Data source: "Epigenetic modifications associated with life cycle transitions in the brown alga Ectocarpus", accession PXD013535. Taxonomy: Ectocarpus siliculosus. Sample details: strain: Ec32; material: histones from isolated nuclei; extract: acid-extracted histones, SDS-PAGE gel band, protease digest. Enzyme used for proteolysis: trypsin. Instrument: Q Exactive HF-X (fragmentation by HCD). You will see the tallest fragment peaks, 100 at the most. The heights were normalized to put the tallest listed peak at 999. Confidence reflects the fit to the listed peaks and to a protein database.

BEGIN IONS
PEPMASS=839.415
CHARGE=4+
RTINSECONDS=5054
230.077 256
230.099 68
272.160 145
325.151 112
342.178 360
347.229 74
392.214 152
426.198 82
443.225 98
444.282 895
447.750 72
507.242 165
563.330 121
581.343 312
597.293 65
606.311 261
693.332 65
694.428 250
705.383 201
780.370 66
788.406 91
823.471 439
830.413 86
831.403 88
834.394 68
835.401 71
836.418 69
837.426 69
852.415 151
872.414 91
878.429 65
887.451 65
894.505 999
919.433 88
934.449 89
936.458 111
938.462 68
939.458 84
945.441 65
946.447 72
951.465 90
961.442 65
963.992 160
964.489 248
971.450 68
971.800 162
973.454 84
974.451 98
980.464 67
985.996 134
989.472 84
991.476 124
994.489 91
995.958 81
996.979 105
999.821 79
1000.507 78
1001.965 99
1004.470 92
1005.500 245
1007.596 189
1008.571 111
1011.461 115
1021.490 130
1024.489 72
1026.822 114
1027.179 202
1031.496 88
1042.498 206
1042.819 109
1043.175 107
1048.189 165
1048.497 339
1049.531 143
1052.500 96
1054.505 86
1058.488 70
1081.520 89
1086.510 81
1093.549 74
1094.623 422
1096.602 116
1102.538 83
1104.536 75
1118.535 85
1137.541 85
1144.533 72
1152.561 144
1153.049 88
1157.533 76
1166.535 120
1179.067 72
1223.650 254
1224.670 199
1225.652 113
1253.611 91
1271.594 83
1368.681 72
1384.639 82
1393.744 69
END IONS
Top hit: VINDNFGIKEALM(+15.99)TTVHAMTATQM(+15.99)VVDGTSK (high, 85%); alternatively VINDNFGIKEALMTTVHAM(+15.99)TATQM(+15.99)VVDGTSK (very low, 5%)
Too few site-determining ions to place the modification firmly.
Mods: oxidation on M13 and oxidation on M24; Elemental formula: C142H236N38O49S3; Calculated monoisotopic mass: 3353.6305 Da; Cleavages seen: 11 of 30; From protein: Glyceraldehyde-3-phosphate dehydrogenase (GAP, D7FSU9); Protein positions: 205-235; Organism: Ectocarpus siliculosus; Order not fixed by the main ion series: V1-D4, N5-A18, G28-K31
Interpreted peaks under the best match: 392.21 is y4; 507.24 is y5; 606.31 is y6; 705.38 is y7; 834.39 is y8-H2O; 835.40 is y8-NH3; 852.42 is y8; 938.46 is y18-H2O²⁺; 971.80 is y27³⁺; 980.46 is y9; 986.00 is b18²⁺; 1081.52 is y10; 1093.55 is b20-NH3²⁺; 1104.54 is y21-NH3²⁺; 1152.56 is y11; 1179.07 is b22-H2O²⁺; 1253.61 is y12; 1384.64 is y13